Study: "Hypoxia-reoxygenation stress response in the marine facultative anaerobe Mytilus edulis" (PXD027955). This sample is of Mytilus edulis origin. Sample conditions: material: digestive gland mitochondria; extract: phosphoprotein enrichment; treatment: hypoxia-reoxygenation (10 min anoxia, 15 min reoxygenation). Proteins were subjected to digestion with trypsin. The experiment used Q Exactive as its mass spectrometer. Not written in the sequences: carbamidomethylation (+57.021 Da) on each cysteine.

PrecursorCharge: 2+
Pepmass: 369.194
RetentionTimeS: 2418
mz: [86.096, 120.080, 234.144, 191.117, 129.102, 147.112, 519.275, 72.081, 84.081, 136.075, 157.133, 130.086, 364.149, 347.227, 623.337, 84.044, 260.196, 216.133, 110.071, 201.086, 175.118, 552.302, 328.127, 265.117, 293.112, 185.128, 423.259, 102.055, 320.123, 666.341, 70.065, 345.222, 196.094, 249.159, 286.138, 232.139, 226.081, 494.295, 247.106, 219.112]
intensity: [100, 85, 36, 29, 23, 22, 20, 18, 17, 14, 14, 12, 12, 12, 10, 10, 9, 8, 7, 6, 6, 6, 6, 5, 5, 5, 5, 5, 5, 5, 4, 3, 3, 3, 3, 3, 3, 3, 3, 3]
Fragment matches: 84.081 imm K-NH3 | 86.096 imm L/I | 120.080 imm F | 129.102 y1-H2O | 130.086 y1-NH3 | 147.112 y1 | 191.117 a2 | 216.133 y2-H2O | 219.112 b2 | 234.144 y2 | 286.138 GDI internal | 320.123 FGD internal | 347.227 y3 | 519.275 y5 | 666.341 y6
Best hit: AFGDISK
Confidence in the match: very strong
Modifications: none | Share of listed intensity explained: 69% | Backbone bonds with an ion: 5 of 6 | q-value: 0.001 | Protein match: FUNDC1 (MEDL_69069, A0A8S3VQY7) | Measured neutral mass: 736.373 Da | Order taken from the database: G3-D4